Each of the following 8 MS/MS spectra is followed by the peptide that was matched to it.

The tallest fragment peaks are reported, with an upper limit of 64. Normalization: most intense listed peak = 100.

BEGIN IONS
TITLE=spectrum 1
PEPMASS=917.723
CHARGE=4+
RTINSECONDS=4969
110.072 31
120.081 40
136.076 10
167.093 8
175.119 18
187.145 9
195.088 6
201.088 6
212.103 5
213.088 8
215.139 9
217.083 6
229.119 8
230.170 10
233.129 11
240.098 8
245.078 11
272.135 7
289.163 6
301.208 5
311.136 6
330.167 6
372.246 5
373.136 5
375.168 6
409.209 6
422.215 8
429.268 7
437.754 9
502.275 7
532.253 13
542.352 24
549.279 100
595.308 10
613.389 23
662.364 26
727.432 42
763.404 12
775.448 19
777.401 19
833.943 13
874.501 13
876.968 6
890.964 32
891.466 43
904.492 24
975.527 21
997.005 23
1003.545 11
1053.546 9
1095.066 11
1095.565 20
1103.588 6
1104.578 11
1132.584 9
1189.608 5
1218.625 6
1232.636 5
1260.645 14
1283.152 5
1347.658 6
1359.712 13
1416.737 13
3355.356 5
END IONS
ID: (tmt)-AAGLANFEEGAVGHINPDLTLDEQAELLPYNR with an M+1 precursor 99%
Peaks accounted for:
| m/z | ion |
|---|---|
| 549.279 | y4 |
| 891.466 | b16^2 iso1 |
| 727.432 | b6 |
| 120.081 | imm. F |
| 890.964 | b16^2 |
| 110.072 | imm. H |
| 662.364 | y5 |
| 542.352 | b4 |
| 904.492 | y7 |
| 997.005 | b18^2 |
| 613.389 | b5 |
| 975.527 | y8 |
| 1095.565 | b20-NH3^2 |
| 775.448 | y6 |
| 777.401 | b14^2 |
| 175.119 | y1 |
| 1260.645 | b11 |
| 1416.737 | b13 |
| 833.943 | b15^2 |
| 1359.712 | b12 |
| 532.253 | y4-NH3 |
| 874.501 | b7 |
| 1095.066 | b20-H2O^2 |
| 245.078 | int(DE) |
| 1003.545 | b8 |
| 136.076 | imm. Y |
| 230.170 | tag ion |
| 215.139 | int(LT) |
| 187.145 | int(LT-CO) |
| 1053.546 | b19^2 |
| 1132.584 | b9 |
| 422.215 | int(GHIN) |
| 229.119 | int(DL) |
| 213.088 | int(PD) |
| 167.093 | int(GH-CO) |
| 272.135 | y2-NH3 |
| 429.268 | b3 |
| 1347.658 | y11 |
| 195.088 | int(GH) |
| 375.168 | int(PYN) |
| 1103.588 | y9 |
| 330.167 | int(DLT) |
| 201.088 | int(AE) |
| 217.083 | int(DE-CO) |
| 289.163 | y2 |
| 301.208 | b1 |
| 1232.636 | y10 |
| 373.136 | int(DEQ) |
| 1189.608 | b10 |
| 372.246 | b2 |
| 212.103 | int(NP) |

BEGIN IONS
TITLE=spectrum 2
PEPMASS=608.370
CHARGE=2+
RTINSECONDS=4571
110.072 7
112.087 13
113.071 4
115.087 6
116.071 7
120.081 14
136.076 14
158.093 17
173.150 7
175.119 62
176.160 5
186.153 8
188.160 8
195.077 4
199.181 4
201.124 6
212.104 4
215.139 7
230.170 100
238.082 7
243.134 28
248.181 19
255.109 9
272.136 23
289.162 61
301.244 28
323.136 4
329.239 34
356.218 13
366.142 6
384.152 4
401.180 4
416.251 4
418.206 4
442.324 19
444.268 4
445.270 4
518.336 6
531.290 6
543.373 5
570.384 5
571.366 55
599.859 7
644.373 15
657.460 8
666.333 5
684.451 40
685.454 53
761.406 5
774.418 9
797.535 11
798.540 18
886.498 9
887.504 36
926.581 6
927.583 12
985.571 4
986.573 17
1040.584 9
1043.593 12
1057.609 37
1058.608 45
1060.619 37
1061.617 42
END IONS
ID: (tmt)-VLELIENR with an M+1 precursor 99%
Peaks accounted for:
| m/z | ion |
|---|---|
| 230.170 | tag ion |
| 175.119 | y1 |
| 289.162 | y2 |
| 571.366 | b3 |
| 685.454 | b4 iso1 |
| 684.451 | b4 |
| 887.504 | y7 iso1 |
| 329.239 | b1 |
| 301.244 | a1 |
| 272.136 | y2-NH3 |
| 442.324 | b2 |
| 798.540 | b5 iso1 |
| 158.093 | y1-NH3 |
| 644.373 | y5 |
| 356.218 | int(LEL) |
| 112.087 | imm. R-NH3 |
| 927.583 | b6 iso1 |
| 797.535 | b5 |
| 886.498 | y7 |
| 531.290 | y4 |
| 926.581 | b6 |
| 543.373 | a3 |
| 418.206 | y3 |
| 401.180 | y3-NH3 |

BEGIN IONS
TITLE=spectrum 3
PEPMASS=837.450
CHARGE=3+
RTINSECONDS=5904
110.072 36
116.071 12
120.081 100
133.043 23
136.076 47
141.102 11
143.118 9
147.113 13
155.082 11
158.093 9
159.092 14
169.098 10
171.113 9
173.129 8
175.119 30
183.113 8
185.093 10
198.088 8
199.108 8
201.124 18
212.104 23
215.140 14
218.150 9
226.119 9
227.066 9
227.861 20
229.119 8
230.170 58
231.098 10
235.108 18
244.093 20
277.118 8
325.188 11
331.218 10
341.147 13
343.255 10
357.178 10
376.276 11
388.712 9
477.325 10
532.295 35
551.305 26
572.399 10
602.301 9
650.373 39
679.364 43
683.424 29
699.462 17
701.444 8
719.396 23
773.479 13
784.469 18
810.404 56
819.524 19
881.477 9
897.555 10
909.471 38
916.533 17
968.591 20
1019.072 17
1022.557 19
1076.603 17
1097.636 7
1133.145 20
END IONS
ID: (tmt)-TYGVC(cam)VLQDFEALTPNLLAR with an M+1 precursor 99%
Peaks accounted for:
| m/z | ion |
|---|---|
| 120.081 | imm. F |
| 230.170 | tag ion |
| 810.404 | b5 |
| 136.076 | imm. Y |
| 650.373 | b4 |
| 909.471 | b6 |
| 175.119 | y1 |
| 683.424 | y6 |
| 551.305 | b3 |
| 133.043 | imm. C(cam) |
| 968.591 | y9 |
| 1022.557 | b7 |
| 784.469 | y7 |
| 325.188 | int(PNL) |
| 897.555 | y8 |
| 331.218 | b1 |
| 357.178 | int(LQD) |
| 158.093 | y1-NH3 |
| 881.477 | a6 |
| 1097.636 | y10 |

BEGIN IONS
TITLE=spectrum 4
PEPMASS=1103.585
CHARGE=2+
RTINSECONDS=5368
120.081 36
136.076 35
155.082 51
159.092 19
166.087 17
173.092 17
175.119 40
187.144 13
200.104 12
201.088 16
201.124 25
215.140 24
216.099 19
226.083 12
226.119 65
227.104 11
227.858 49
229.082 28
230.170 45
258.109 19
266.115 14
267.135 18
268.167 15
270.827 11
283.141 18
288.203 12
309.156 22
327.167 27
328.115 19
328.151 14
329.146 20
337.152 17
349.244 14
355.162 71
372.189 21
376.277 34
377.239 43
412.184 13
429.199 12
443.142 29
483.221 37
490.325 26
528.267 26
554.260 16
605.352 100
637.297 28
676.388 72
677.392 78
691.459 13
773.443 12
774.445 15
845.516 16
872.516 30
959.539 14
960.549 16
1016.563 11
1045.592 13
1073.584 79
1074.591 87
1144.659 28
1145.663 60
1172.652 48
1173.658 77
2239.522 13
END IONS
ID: (tmt)-FIDAPVSGGVPGAEQATLTF 99%
Peaks accounted for:
| m/z | ion |
|---|---|
| 605.352 | b3 |
| 1074.591 | b9 iso1 |
| 1073.584 | b9 |
| 676.388 | b4 |
| 355.162 | int(PGAE) |
| 226.119 | int(PGA) |
| 1172.652 | b10 |
| 230.170 | tag ion |
| 377.239 | b1 |
| 483.221 | int(PGAEQ) |
| 120.081 | imm. F |
| 872.516 | b6 |
| 1144.659 | a10 |
| 490.325 | b2 |
| 329.146 | int(AEQ) |
| 258.109 | int(GAE) |
| 267.135 | y2 |
| 166.087 | y1 |
| 554.260 | int(PGAEQA) |
| 960.549 | b7 iso1 |
| 268.167 | int(APV) |
| 959.539 | b7 |
| 349.244 | a1 |
| 1045.592 | a9 |
| 773.443 | b5 |
| 1016.563 | b8 |

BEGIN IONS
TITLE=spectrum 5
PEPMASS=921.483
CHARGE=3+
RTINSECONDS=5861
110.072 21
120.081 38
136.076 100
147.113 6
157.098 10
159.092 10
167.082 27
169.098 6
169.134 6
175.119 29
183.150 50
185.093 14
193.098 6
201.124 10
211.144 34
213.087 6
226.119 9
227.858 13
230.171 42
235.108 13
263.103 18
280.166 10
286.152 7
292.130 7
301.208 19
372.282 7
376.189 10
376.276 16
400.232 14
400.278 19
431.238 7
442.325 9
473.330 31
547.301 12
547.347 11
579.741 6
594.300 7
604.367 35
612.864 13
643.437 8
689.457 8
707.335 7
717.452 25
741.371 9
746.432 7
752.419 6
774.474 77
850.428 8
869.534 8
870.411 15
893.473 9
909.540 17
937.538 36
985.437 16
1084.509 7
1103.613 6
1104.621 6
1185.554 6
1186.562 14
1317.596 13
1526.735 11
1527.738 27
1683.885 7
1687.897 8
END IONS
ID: (tmt)-AVFGLGYPSLPIMTVDEFYQQR with an M+2 precursor 99%
Peaks accounted for:
| m/z | ion |
|---|---|
| 136.076 | imm. Y |
| 774.474 | b6 |
| 183.150 | int(LP-CO) |
| 230.171 | tag ion |
| 120.081 | imm. F |
| 937.538 | b7 |
| 604.367 | b4 |
| 211.144 | int(LP) |
| 175.119 | y1 |
| 167.082 | int(PS-H2O) |
| 1527.738 | y12 iso1 |
| 717.452 | b5 |
| 400.278 | b2 |
| 301.208 | b1 |
| 909.540 | a7 |
| 985.437 | y7 |
| 870.411 | y6 |
| 185.093 | int(PS) |
| 1186.562 | y9 iso1 |
| 547.347 | b3 |
| 1526.735 | y12 |
| 201.124 | int(SL) |
| 157.098 | int(PS-CO) |
| 741.371 | y5 |
| 689.457 | a5 |
| 594.300 | y4 |
| 431.238 | y3 |
| 292.130 | int(YQ) |
| 286.152 | y2-NH3 |
| 1084.509 | y8 |
| 372.282 | a2 |
| 1104.621 | b9-H2O iso1 |
| 1103.613 | b9-H2O |
| 1185.554 | y9 |

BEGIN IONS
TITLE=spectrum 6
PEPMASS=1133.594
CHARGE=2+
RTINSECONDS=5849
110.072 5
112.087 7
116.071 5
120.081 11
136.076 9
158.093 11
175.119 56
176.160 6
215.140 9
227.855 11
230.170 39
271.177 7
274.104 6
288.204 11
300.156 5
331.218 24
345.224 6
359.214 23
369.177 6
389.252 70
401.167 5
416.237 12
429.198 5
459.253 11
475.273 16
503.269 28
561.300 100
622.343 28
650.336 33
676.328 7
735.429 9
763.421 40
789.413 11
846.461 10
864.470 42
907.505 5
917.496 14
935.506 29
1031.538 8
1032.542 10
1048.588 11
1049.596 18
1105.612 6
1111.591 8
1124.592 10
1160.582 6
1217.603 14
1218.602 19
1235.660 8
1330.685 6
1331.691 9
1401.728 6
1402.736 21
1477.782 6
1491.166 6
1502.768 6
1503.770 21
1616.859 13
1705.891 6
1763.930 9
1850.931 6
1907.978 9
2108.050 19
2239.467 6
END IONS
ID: (tmt)-EGSFLTAIGELELDGDTLR with an M+1 precursor 99%
Peaks accounted for:
| m/z | ion |
|---|---|
| 561.300 | y5 |
| 389.252 | y3 |
| 175.119 | y1 |
| 864.470 | b6 |
| 763.421 | b5 |
| 230.170 | tag ion |
| 650.336 | b4 |
| 935.506 | b7 |
| 622.343 | a4 |
| 503.269 | b3 |
| 331.218 | a1 |
| 359.214 | b1 |
| 1402.736 | y13 iso1 |
| 1503.770 | y14 iso1 |
| 1218.602 | y11 iso1 |
| 1049.596 | b8 iso1 |
| 475.273 | a3 |
| 1217.603 | y11 |
| 917.496 | b7-H2O |
| 416.237 | b2 |
| 789.413 | y7 |
| 158.093 | y1-NH3 |
| 120.081 | imm. F |
| 1048.588 | b8 |
| 288.204 | y2 |
| 1032.542 | y9 iso1 |
| 1124.592 | parent-NH3^2 |
| 846.461 | b6-H2O |
| 1331.691 | y12 iso1 |
| 735.429 | a5 |
| 215.140 | int(LT) |
| 1031.538 | y9 |
| 112.087 | imm. R-NH3 |
| 271.177 | y2-NH3 |
| 676.328 | y6 |
| 1401.728 | y13 |
| 274.104 | int(GDT) |
| 1330.685 | y12 |
| 1105.612 | b9 |
| 1502.768 | y14 |
| 1160.582 | y10 |
| 401.167 | int(LDGD) |
| 429.198 | int(GELE) |
| 907.505 | a7 |
| 300.156 | int(IGE) |

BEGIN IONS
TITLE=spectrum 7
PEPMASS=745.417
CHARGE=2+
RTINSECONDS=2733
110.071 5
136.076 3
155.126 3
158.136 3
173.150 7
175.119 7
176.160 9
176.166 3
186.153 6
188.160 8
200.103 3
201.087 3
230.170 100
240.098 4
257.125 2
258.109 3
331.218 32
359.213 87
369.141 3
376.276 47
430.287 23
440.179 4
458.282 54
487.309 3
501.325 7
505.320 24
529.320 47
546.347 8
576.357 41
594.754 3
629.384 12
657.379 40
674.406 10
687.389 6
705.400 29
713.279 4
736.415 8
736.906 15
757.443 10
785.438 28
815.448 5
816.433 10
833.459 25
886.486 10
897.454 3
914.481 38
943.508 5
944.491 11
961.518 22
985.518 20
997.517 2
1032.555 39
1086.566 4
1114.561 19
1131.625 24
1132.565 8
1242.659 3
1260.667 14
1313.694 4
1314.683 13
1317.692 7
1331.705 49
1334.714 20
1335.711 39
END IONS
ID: (tmt)-Q(deam)VAQQEAEK(tmt) 99%
Peaks accounted for:
| m/z | ion |
|---|---|
| 230.170 | tag ion |
| 359.213 | b1 |
| 458.282 | b2 |
| 376.276 | y1 |
| 529.320 | b3 |
| 576.357 | y3 |
| 657.379 | b4 |
| 1032.555 | y7 |
| 914.481 | b6 |
| 331.218 | a1 |
| 705.400 | y4 |
| 785.438 | b5 |
| 833.459 | y5 |
| 505.320 | y2 |
| 1131.625 | y8 |
| 430.287 | a2 |
| 961.518 | y6 |
| 985.518 | b7 |
| 1114.561 | b8 |
| 736.906 | parent-NH3^2 |
| 629.384 | a4 |
| 944.491 | y6-NH3 |
| 816.433 | y5-NH3 |
| 757.443 | a5 |
| 886.486 | a6 |
| 736.415 | parent-H2O^2 |
| 501.325 | a3 |
| 687.389 | y4-H2O |
| 815.448 | y5-H2O |
| 943.508 | y6-H2O |
| 240.098 | int(QE-H2O) |
| 1086.566 | a8 |
| 258.109 | int(QE) |
| 487.309 | y2-H2O |
| 897.454 | b6-NH3 |
| 200.103 | int(AQ) |
| 201.087 | int(EA) |
| 257.125 | int(QQ) |

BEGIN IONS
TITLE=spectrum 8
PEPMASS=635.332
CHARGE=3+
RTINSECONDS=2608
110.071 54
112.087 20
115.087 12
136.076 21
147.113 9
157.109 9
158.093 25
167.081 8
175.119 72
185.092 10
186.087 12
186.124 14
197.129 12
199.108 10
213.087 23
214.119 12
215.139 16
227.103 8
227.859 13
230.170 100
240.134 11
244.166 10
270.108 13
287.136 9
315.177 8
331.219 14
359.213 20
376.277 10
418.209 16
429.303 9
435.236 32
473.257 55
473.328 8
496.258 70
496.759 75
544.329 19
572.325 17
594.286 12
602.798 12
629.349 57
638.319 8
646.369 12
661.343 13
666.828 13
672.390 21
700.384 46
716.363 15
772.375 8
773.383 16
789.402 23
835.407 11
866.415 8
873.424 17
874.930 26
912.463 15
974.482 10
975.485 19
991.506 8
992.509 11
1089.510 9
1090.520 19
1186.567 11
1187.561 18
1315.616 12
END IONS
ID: (tmt)-ENVGAPDGQQSRPYR with an M+1 precursor 85% or something unlisted 15%
Peaks accounted for:
| m/z | ion |
|---|---|
| 230.170 | tag ion |
| 496.759 | y8^2 iso1 |
| 175.119 | y1 |
| 496.258 | y8^2 |
| 629.349 | b4 |
| 473.257 | b2 |
| 700.384 | b5 |
| 435.236 | y3 |
| 158.093 | y1-NH3 |
| 789.402 | y6-NH3 |
| 213.087 | int(PD) |
| 672.390 | a5 |
| 136.076 | imm. Y |
| 112.087 | imm. R-NH3 |
| 359.213 | b1 |
| 1090.520 | y9-NH3 iso1 |
| 544.329 | a3 |
| 975.485 | y8-NH3 iso1 |
| 1187.561 | y10-NH3 iso1 |
| 572.325 | b3 |
| 418.209 | y3-NH3 |
| 912.463 | b7 |
| 186.124 | int(NV-CO) |
| 331.219 | a1 |
| 661.343 | y5-NH3 |
| 270.108 | int(PDG) |
| 186.087 | int(GQ) |
| 214.119 | int(NV) |
| 1186.567 | y10-NH3 |
| 992.509 | y8 iso1 |
| 974.482 | y8-NH3 |
| 185.092 | int(PD-CO) |
| 1089.510 | y9-NH3 |
| 157.109 | y1-H2O |
| 991.506 | y8 |

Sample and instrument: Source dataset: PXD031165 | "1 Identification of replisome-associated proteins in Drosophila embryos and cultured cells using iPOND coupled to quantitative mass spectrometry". Biological source: Drosophila melanogaster. Recorded for this sample: extract: iPOND streptavidin pull-down of EdU-labelled nascent chromatin; multiplexed conditions: EdU pulse and thymidine chase replicates. Peptides were generated by digestion with trypsin. Fragmentation technique: HCD.